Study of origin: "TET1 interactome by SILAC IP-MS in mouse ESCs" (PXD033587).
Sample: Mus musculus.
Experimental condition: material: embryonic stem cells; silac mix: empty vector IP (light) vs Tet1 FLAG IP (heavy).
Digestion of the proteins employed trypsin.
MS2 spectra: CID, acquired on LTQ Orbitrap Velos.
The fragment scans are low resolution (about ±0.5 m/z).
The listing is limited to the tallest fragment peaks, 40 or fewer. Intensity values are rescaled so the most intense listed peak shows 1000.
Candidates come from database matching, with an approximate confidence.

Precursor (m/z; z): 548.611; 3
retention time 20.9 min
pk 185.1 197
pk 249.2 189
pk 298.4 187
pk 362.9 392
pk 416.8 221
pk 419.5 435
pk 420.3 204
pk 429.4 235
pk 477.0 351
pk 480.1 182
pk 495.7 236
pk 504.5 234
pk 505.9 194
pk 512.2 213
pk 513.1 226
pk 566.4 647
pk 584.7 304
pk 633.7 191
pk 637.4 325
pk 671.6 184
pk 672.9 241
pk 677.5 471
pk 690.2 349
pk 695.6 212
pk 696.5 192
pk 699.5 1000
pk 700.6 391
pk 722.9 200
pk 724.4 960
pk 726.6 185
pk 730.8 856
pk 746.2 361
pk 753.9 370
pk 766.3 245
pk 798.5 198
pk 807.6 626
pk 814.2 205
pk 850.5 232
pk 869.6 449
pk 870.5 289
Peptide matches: {"HQLLEADISAHEDR(+10)": 0.99}
Molecular formula: C62[13C]6H108N18[15N]4O25; Explained intensity: 49%; Bond coverage: 12 of 13; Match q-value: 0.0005; Taxon: Mus musculus; Observed mass: 1642.811 Da
Peak identities:
  429.4 y3
  566.4 y4
  637.4 y5
  724.4 y6
  362.9 y6^2+
  419.5 y7^2+
  477.0 y8^2+
  512.2 y9^2+
  633.7 y11^2+
  690.2 y12^2+
  753.9 y13^2+
  807.6 b7
  504.5 b9^2+
  672.9 b12^2+
  730.8 b13^2+
  249.2 b2-NH3